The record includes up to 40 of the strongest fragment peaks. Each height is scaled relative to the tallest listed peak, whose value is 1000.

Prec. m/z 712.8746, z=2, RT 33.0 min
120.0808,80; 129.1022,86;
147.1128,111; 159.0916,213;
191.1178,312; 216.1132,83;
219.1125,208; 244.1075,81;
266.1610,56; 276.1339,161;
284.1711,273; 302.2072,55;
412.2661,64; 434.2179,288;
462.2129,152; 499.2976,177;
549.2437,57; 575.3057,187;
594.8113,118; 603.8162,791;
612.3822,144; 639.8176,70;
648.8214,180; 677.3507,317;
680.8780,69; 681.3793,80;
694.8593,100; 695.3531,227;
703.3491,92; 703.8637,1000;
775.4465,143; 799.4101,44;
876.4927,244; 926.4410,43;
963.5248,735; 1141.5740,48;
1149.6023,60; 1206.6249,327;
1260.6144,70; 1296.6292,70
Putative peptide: AFGWSTYLSKHK
Certainty: 90%
Modified residues: none
Molecular formula: C68H97N17O17
Calculated mass: 1423.7248 Da
Backbone bonds with an ion: 11 of 11
Neutral mass: 1423.735 Da
Residues the ladder does not order: none
Peaks accounted for: 120.0808 [F immonium] | 129.1022 [y1-H2O] | 147.1128 [y1] | 159.0916 [W immonium] | 191.1178 [a2] | 216.1132 [int GW-CO] | 219.1125 [b2] | 244.1075 [int GW] | 266.1610 [y2-H2O] | 276.1339 [b3] | 284.1711 [y2] | 412.2661 [y3] | 434.2179 [a4] | 462.2129 [b4] | 499.2976 [y4] | 549.2437 [b5] | 575.3057 [y9(2+)] | 594.8113 [y10-H2O(2+)] | 603.8162 [y10(2+)] | 612.3822 [y5] | 639.8176 [b11(2+)] | 677.3507 [y11(2+)] | 703.8637 [parent-H2O(2+)] | 775.4465 [y6] | 876.4927 [y7] | 926.4410 [b8] | 963.5248 [y8] | 1141.5740 [b10] | 1149.6023 [y9] | 1206.6249 [y10] | 1260.6144 [b11-H2O]

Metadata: The sample: run type: standard. Ion dissociation was performed by HCD. The sample consists of synthetic peptides.